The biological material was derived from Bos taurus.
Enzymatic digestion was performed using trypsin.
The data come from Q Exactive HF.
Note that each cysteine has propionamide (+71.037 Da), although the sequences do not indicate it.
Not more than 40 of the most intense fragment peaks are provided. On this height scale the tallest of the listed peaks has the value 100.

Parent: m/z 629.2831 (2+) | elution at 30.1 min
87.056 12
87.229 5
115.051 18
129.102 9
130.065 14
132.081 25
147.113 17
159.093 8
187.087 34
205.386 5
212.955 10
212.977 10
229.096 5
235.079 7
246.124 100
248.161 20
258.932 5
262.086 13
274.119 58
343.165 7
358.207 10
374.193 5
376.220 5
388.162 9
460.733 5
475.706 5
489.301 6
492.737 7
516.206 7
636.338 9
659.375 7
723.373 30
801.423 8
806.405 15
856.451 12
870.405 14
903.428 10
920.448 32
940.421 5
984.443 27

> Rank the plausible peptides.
{"SWNM[Oxidation]SM[Oxidation]LQTK": 0.99}

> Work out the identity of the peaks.
ion	m/z
y(1)	147.11
y(2)	248.16
y(3)	376.22
y(4)	489.30
y(5)	636.34
y(6)	723.37
y(7)	870.41
y(8)	984.44
b(2)	274.12
b(3)	388.16
y(1)-H2O	129.10
y(3)-H2O	358.21
y(6)-CH4SO	659.38
y(7)-CH4SO	806.41
y(8)-CH4SO	920.45
a(2)	246.12
int. NM[Oxidation]	262.09
N immonium	87.06
W immonium	159.09

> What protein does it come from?
Delta(3,5)-Delta(2,4)-dienoyl-CoA isomerase, mitochondrial (ECH1, A0A3Q1LZE5), residues 360 to 369 (other genes whose proteins hold it: 1).

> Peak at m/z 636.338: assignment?
The ion y(5) gives the peak at m/z 636.338; it corresponds to the last 5 residues (MLQTK), charge 1+.

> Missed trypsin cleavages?
The peptide contains none.

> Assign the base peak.
The signal at m/z 246.124 corresponds to a(2), namely the first 2 residues (SW), charge 1+, minus CO.